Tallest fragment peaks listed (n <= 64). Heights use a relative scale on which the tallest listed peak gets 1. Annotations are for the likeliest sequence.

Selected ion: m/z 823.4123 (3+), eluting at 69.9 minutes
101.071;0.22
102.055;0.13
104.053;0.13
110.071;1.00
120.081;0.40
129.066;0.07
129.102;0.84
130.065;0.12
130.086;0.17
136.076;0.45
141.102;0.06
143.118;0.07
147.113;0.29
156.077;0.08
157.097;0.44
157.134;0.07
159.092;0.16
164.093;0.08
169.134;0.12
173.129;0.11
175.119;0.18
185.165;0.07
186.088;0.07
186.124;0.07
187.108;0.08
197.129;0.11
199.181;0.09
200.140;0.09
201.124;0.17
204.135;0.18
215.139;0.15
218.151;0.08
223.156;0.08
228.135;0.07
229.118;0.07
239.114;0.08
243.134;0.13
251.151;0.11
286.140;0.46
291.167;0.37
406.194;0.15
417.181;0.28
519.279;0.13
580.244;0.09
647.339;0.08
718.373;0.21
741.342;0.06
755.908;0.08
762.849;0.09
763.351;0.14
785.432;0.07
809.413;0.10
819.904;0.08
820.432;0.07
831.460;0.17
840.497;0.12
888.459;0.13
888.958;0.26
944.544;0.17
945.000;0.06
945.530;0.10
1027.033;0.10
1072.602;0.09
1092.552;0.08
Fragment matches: 147.113 -> y1 | 204.135 -> y2 | 291.167 -> y3 | 406.194 -> y4 | 519.279 -> y5 | 647.339 -> y6 | 718.373 -> y7 | 831.460 -> y8 | 944.544 -> y9 | 1072.602 -> y10 | 888.459 -> y16++ | 945.000 -> y17++ | 157.097 -> b1 | 286.140 -> b2 | 417.181 -> b3 | 580.244 -> b4 | 762.849 -> b12++ | 130.086 -> y1-NH3 | 186.124 -> y2-H2O | 187.108 -> y2-NH3 | 129.102 -> a1 | 201.124 -> int. LD-CO | 223.156 -> int. LH-CO | 229.118 -> int. LD | 239.114 -> int. TH | 251.151 -> int. LH | 101.071 -> imm Q | 102.055 -> imm E | 104.053 -> imm M | 110.071 -> imm H | 136.076 -> imm Y | 763.351 -> b12++ iso1 | 888.958 -> y16++ iso1
Peptide call: (+43.01)-LEMYLHEAQTHQLLAQLDSGK
Conf.: 90%
PTMs: carbamylation on the N-terminus
Monoisotopic mass: 2467.2166 Da
Precursor error: -0.6 ppm
Intensity explained: 69%
Bonds covered: 15 of 20
Precursor neutral mass: 2467.215 Da

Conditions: Digest: trypsin. Which fragmentation method? HCD.